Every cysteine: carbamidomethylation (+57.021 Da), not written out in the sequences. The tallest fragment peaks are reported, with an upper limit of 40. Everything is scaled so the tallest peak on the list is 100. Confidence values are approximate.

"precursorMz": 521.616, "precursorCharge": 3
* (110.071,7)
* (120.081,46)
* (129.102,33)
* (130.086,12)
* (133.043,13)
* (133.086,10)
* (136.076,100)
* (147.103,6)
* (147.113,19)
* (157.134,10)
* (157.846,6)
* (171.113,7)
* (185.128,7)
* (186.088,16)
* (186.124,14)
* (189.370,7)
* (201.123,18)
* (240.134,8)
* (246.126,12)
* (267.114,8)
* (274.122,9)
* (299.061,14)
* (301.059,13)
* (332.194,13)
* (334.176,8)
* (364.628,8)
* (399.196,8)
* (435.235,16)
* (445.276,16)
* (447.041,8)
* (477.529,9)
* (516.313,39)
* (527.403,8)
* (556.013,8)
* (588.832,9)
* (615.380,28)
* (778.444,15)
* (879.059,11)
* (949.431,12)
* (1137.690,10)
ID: GQNVICIYVAIGQK [0.99]
Mods: only the fixed ones
Elemental formula: C69H115N19O20S
Theoretical neutral mass: 1561.8286 Da
Intensity explained: 59%
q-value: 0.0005
Protein match: ATP synthase subunit alpha (atpA, P55987)
Observed mass: 1561.826 Da
Order taken from the database: G1-Q2, N3-V4, I5-I7, G12-Q13
Peak assignments:
y1+: 147.113
y3+: 332.194
y4+: 445.276
y5+: 516.313
y6+: 615.380
y7+: 778.444
b2+: 186.088
b4+: 399.196
y1-H2O+: 129.102
y1-NH3+: 130.086
int. AI-CO: 157.134
int. VA: 171.113
int. AI: 185.128
int. IC-CO: 246.126
int. IC: 274.122
int. YVA: 334.176
imm. C(cam): 133.043
imm. Y: 136.076

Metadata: The sample: organism: Helicobacter pylori. Digestion: trypsin.